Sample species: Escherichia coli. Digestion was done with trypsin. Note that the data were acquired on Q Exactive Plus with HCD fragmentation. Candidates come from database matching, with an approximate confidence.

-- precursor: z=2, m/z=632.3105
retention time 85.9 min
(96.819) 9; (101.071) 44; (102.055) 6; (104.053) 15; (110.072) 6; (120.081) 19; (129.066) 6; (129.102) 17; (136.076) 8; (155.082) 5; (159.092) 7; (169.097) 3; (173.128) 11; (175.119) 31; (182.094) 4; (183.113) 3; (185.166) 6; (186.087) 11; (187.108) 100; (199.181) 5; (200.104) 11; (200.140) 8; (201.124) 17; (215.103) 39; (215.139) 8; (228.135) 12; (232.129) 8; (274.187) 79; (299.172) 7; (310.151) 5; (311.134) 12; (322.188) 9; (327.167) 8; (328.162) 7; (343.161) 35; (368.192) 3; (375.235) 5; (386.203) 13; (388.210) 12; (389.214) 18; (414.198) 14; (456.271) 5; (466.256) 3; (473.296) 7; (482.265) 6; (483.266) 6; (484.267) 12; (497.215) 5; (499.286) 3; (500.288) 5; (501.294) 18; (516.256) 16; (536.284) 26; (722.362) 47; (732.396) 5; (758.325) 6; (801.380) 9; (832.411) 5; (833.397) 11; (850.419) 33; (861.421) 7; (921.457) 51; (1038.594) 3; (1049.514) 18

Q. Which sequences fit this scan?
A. DVQAQWFDVR (99%)

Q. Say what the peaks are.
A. 101.071 = Q immonium, 120.081 = F immonium, 159.092 = W immonium, 175.119 = y1, 187.108 = a2, 200.104 = internal QA, 200.140 = internal VQ-CO, 215.103 = b2, 228.135 = internal VQ, 274.187 = y2, 299.172 = internal VQA, 328.162 = internal QAQ, 343.161 = b3, 386.203 = a4, 389.214 = y3, 414.198 = b4, 516.256 = y8-H2O^2+, 536.284 = y4, 722.362 = y5, 832.411 = y6-H2O, 833.397 = y6-NH3, 850.419 = y6, 921.457 = y7, 1049.514 = y8

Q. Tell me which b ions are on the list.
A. b2, b3 and b4.

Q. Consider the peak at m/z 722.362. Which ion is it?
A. m/z 722.362 is identified as y5, representing the last 5 residues (WFDVR), charge 1+.

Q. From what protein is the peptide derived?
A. Lysine-sensitive aspartokinase 3 (lysC, P08660), residues 134 to 143.

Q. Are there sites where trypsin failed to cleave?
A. It has none.